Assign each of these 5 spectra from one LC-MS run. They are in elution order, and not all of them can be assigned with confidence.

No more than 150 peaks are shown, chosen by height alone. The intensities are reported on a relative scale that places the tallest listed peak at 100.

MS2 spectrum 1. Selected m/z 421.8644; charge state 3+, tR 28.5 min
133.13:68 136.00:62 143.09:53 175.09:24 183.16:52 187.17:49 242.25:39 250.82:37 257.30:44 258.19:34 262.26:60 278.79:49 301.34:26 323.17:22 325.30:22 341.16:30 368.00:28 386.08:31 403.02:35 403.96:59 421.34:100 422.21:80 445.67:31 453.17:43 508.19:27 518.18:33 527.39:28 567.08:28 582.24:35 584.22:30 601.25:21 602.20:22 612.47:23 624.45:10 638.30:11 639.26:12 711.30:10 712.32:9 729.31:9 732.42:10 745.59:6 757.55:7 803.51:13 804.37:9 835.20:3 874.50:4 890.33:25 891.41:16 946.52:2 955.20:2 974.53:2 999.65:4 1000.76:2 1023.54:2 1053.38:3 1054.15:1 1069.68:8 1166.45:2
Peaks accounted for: 175.09 is y1 +R | 262.26 is y2 +S | 601.25 is y5 +HSD | 301.34 is y5^2 | 732.42 is y6 +M | 803.51 is y7 +A | 890.33 is y8 +S | 445.67 is y8^2 | 1053.38 is y9 +Y | 527.39 is y9^2 | 1166.45 is y10 +I | 584.22 is y10^2 | 323.17 is b6-H2O^2 | 183.16 is a2 | 136.00 is immonium Y | 804.37 is y7+i | 891.41 is y8+i
Peptide: PIYSAMHSDSR
Estimated probability: 0.99
Runners-up: -

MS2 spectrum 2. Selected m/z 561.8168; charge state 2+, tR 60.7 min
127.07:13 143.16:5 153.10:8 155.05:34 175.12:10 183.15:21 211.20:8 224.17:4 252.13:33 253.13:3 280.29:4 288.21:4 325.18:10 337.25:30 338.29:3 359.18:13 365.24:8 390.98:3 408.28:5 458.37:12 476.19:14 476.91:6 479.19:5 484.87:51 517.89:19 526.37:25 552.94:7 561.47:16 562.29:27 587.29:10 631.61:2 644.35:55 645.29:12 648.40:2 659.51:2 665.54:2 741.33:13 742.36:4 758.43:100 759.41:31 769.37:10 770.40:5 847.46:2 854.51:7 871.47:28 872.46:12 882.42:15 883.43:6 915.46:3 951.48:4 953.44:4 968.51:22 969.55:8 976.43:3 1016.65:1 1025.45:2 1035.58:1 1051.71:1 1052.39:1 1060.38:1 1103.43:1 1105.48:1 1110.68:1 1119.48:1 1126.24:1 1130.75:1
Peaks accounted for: 175.12 is y1 +R | 288.21 is y2 +L | 359.18 is y3 +A | 458.37 is y4 +V | 587.29 is y5 +E | 644.35 is y6 +G | 758.43 is y7 +N | 871.47 is y8 +L | 968.51 is y9 +P | 484.87 is y9^2 | 1025.45 is y10 +G | 155.05 is b2 +[Delta:H(2)C(2)]-AG | 252.13 is b3 +P | 365.24 is b4 +L | 479.19 is b5 +N | 741.33 is y7-NH3 | 854.51 is y8-NH3 | 951.48 is y9-NH3 | 127.07 is a2 | 224.17 is a3 | 337.25 is a4 | 552.94 is precursor-H2O^2 | 645.29 is y6+i | 742.36 is y7-NH3+i | 759.41 is y7+i | 872.46 is y8+i | 969.55 is y9+i
Peptide: [Delta:H(2)C(2)]-AGPLNGEVALR
Estimated probability: 0.85
Runners-up: -

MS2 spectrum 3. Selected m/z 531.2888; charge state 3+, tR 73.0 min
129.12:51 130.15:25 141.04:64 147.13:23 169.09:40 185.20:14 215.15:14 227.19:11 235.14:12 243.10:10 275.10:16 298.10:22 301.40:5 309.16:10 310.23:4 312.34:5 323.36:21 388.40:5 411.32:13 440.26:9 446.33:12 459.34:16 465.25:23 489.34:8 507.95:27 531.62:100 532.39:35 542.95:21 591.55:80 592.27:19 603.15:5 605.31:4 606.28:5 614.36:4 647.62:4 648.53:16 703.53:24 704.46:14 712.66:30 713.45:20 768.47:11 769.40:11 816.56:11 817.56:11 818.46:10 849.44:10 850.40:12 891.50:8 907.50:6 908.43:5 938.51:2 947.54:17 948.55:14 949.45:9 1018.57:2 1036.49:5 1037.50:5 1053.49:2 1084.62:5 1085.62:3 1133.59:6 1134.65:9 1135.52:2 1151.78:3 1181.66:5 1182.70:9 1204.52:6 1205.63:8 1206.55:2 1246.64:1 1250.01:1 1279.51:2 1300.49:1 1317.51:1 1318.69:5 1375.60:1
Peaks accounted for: 147.13 is y1 +K | 275.10 is y2 +K | 388.40 is y3 +L | 459.34 is y4 +A | 816.56 is y7 +DIE | 947.54 is y8 +M | 1084.62 is y9 +H | 542.95 is y9^2 | 1181.66 is y10 +P | 591.55 is y10^2 | 712.66 is y12^2 +EL | 169.09 is b2 +[Delta:H(2)C(2)]-AA | 298.10 is b3 +E | 411.32 is b4 +L | 323.36 is b6^2 +PH | 891.50 is b8 +MD | 446.33 is b8^2 | 1133.59 is b10 +IE | 1204.52 is b11 +A | 1317.51 is b12 +L | 129.12 is y1-H2O | 465.25 is y8-H2O^2 | 703.53 is y12-H2O^2 | 141.04 is a2 | 1085.62 is y9+i
Peptide: [Delta:H(2)C(2)]-AAELPHMDIEALKK
Estimated probability: 0.80
Runners-up: -

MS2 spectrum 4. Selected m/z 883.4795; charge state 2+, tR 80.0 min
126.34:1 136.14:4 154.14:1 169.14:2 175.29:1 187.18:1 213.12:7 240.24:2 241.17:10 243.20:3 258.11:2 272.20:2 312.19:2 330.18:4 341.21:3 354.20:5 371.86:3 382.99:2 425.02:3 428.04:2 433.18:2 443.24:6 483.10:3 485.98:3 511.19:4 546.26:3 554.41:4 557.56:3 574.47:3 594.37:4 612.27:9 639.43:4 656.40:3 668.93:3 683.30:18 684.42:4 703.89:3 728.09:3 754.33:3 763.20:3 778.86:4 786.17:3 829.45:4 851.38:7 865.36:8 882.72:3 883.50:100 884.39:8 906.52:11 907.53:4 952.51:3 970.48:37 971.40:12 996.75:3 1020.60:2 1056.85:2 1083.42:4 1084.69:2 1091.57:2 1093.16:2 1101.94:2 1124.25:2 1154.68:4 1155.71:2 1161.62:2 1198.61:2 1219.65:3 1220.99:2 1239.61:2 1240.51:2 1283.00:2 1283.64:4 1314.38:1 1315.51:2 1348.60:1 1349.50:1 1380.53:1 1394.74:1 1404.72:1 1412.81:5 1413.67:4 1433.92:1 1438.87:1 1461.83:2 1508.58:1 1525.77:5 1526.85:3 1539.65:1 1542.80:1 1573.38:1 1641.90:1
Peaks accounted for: 272.20 is y2 +PR | 554.41 is y5 +GPK | 970.48 is y9 | 485.98 is y9^2 | 1083.42 is y10 +I | 1154.68 is y11 +A | 1283.64 is y12 +E | 1412.81 is y13 +E | 1525.77 is y14 +I | 241.17 is b2 +[Delta:H(2)C(2)]-TI | 354.20 is b3 +I | 612.27 is b5 +EE | 683.30 is b6 +A | 952.51 is y9-H2O | 1394.74 is y13-H2O | 594.37 is b5-H2O | 1348.60 is b13-H2O | 213.12 is a2 | 684.42 is b6+i | 971.40 is y9+i | 1155.71 is y11+i | 1349.50 is b13-H2O+i | 1413.67 is y13+i | 1526.85 is y14+i
Peptide: [Delta:H(2)C(2)]-TIIEEAIPM[Oxidation]ATGPKPR
Estimated probability: 0.85
Runners-up: -

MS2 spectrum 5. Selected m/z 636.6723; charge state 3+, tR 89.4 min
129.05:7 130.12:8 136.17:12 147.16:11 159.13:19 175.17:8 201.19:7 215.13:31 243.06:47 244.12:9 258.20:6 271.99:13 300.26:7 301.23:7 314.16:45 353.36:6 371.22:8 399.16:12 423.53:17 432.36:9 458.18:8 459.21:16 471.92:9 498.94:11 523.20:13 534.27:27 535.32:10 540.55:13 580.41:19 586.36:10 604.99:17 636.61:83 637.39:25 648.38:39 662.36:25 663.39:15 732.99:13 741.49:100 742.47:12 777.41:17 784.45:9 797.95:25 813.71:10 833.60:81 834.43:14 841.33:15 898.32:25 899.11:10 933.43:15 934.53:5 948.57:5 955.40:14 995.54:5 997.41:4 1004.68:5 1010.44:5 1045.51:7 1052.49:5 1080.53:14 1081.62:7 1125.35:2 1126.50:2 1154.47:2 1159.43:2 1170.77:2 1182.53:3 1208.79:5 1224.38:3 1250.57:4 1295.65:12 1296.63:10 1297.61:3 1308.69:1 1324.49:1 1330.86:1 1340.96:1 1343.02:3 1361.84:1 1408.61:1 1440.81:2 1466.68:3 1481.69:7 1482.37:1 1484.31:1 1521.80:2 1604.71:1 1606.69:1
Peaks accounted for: 175.17 is y1 +R | 534.27 is y4 +PVY | 662.36 is y5 +K | 777.41 is y6 +D | 933.43 is y7 +K[Formyl] | 1080.53 is y8 +F | 1208.79 is y9 +Q | 604.99 is y9^2 | 1295.65 is y10 +S | 648.38 is y10^2 | 1481.69 is y11 +W | 741.49 is y11^2 | 797.95 is y12^2 +I | 833.60 is y13^2 +A | 898.32 is y14^2 +E | 243.06 is b2 +IE | 314.16 is b3 +A | 215.13 is a2 | 459.21 is b11^3 or y7-NH3^2 | 136.17 is immonium Y | 159.13 is immonium W | 535.32 is y4+i | 934.53 is y7+i | 1081.62 is y8+i | 1296.63 is y10+i
Peptide: IEAIWSQFK[Formyl]DKPVYR
Estimated probability: 0.90
Runners-up: -

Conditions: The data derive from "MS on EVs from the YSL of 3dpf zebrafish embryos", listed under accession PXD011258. The specimen is from Danio rerio. Sample details: material: extracellular vesicles. Enzyme: trypsin. MS2 spectra: HCD, acquired on LTQ Orbitrap. Low-resolution MS/MS; allow 0.5 m/z on fragment masses.